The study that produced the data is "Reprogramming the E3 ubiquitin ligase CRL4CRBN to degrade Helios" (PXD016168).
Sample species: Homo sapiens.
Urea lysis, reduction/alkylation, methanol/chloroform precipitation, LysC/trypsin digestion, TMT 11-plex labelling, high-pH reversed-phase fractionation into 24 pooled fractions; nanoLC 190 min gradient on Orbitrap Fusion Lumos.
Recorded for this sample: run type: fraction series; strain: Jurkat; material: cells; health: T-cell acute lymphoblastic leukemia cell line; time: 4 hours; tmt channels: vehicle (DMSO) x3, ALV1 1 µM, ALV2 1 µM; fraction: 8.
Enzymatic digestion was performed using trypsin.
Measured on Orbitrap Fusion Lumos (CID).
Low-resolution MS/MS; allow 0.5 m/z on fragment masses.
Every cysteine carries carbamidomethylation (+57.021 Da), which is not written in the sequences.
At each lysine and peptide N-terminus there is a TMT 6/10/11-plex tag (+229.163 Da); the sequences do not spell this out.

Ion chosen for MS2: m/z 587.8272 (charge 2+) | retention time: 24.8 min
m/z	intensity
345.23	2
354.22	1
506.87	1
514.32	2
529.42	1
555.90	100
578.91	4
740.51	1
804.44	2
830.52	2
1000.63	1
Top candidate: DALM[+15.9949]QPVR, probability 75%; else DSLMQPVR, probability 10%
Different peptides fit this precursor.
Measured neutral mass: 1173.640 Da
Ion assignments (top candidate): b1 +D = 345.23, b3 +AL = 529.42, b5 +M[+15.9949]Q = 804.44, b7 +PV = 1000.63, precursor-H2O++ = 578.91